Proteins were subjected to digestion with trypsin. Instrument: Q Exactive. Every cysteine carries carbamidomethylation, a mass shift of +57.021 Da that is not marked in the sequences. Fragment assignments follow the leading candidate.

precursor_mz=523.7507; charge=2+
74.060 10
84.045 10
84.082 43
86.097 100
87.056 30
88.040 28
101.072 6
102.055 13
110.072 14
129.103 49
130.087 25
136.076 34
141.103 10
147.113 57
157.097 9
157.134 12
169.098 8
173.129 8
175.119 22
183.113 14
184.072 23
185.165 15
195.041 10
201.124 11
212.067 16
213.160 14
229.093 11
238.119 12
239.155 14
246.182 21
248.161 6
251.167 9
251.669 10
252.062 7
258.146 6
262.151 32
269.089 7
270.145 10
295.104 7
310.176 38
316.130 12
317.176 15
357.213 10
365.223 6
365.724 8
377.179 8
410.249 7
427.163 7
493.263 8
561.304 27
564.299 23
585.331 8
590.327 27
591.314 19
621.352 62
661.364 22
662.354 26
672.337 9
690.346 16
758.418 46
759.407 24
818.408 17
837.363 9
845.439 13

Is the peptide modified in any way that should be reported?
No.

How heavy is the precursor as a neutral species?
1045.487 Da [(m/z − 1.00728) × 2].

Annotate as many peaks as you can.
E-18 immonium (84.045) | K-17 immonium (84.082) | a1 (87.056) | E immonium (102.055) | y1-18 (129.103) | y1-17 (130.087) | y1 (147.113) | b2-17 (212.067) | b2 (229.093) | y2 (246.182) | b3-17 (269.089) | y3-18 (357.213) | y4 (561.304) | y5-18 (672.337) | y5 (690.346) | y7 (818.408)

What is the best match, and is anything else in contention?
NNGAEWEVK
Conf.: almost certain
Alternatives: nothing close

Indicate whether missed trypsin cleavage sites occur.
None were missed.